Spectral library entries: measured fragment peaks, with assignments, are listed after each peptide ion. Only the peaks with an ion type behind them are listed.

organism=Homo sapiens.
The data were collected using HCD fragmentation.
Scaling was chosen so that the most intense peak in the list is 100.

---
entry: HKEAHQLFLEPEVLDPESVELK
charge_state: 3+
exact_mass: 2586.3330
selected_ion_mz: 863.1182
mass: [801.435,617.322,1354.712,1233.637,1029.547,496.260,227.102,677.857,552.800,916.463,129.102,326.170,260.197,554.281,780.402,110.072,422.724,316.149,730.369,779.904,298.138,429.234,147.113,1104.588,366.183,199.108,120.081,213.087,836.441,542.245,1483.744,1257.666]
height: [100,93,80,63,55,55,51,45,40,38,36,32,25,24,23,23,21,20,19,18,17,16,14,14,13,13,12,11,11,11,10,9]
annotation: ["y7","b10^2","y12","b10","y9","b8^2","EP internal","y12^2","b9^2","y8","y1-H2O","PEV internal","y2","PEVLD internal","b13^2 isotope","imm. H","b7^2","ESV internal","b12^2","b13^2","ESV-H2O internal","SVEL internal","y1","b9","b6^2","EP-CO internal","imm. F","DP internal","b14^2","PESVE internal","y13","y11"]
Confidence in the match: 0.99

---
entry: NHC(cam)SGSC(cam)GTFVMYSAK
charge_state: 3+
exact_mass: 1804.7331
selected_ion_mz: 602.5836
mass: [599.284,120.081,698.352,845.420,252.108,468.243,305.181,129.102,147.112,133.043,235.082,625.212,218.149,219.149,130.086,943.311,643.223,136.075,556.190,110.071,1003.488,247.143,412.138,545.693,985.480,472.157,860.276,961.321,231.115,104.053,159.076,322.114,803.252,131.081,946.466,267.114,313.110,203.120,499.169,295.110,538.183,493.243]
height: [100,98,84,59,56,50,49,42,42,41,27,26,25,25,24,24,22,22,21,19,18,18,17,15,15,14,14,13,10,10,10,10,10,10,10,9,9,9,9,9,8,8]
annotation: ["y5","imm. F","y6","y7","b2","y4","y3","y1-H2O","y1","imm. C(cam)","b2-NH3","b6-H2O","y2","FV-CO internal","y1-NH3","b9-H2O","b6","imm. Y","b5","imm. H","y9","FV internal","b3","b10-H2O^2","y9-H2O","b9-H2O^2","b8","b9","VM internal","imm. M","GT internal","b6^2","b7","GT-CO internal","y8","MY-CO internal","b6-H2O^2","VM-CO internal","b4","MY internal","b5-H2O","y9-H2O^2"]
Confidence in the match: 0.99